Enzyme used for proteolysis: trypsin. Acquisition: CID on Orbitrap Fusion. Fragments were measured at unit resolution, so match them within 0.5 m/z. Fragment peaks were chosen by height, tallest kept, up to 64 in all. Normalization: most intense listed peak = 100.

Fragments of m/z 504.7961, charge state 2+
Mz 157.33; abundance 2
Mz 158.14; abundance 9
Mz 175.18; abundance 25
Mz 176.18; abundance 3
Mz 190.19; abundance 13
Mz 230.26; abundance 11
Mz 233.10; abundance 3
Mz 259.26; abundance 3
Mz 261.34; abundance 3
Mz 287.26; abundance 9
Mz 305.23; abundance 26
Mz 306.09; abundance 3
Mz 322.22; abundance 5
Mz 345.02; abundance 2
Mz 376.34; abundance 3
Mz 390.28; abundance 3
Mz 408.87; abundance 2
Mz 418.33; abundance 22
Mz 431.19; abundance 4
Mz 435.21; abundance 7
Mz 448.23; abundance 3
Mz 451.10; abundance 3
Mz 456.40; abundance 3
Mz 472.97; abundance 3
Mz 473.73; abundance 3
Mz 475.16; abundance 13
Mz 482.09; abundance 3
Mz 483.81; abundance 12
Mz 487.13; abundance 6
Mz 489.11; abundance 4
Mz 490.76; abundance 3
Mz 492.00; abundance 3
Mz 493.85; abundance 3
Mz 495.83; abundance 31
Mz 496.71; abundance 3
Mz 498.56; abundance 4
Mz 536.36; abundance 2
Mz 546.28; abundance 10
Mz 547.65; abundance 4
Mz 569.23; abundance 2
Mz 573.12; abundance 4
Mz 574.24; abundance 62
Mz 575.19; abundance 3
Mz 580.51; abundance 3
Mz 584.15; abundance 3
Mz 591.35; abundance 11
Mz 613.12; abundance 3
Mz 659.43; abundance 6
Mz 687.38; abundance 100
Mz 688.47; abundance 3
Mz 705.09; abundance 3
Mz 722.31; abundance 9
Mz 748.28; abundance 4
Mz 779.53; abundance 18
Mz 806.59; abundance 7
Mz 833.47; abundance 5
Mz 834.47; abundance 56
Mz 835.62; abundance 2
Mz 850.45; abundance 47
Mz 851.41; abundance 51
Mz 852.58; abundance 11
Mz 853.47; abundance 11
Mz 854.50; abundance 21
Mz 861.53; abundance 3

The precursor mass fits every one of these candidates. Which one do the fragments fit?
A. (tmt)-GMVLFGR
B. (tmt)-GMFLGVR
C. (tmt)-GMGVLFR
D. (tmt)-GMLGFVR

C, (tmt)-GMGVLFR. Matched ions (b and y): 7 for A, 6 for B, 11 for C and 6 for D.

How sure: 0.99
Fragment annotation: y1 at 175.18 | y2 at 322.22 | y3 at 435.21 | y5 at 591.35 | y6 at 722.31 | b1 at 287.26 | b2 at 418.33 | b3 at 475.16 | b4 at 574.24 | b5 at 687.38 | b6 at 834.47 | y1-17 at 158.14 | y2-17 at 305.23 | a1 at 259.26 | a2 at 390.28 | a4 at 546.28 | precursor-18(2+) at 495.83 | b4+i at 575.19 | b5+i at 688.47 | b6+i at 835.62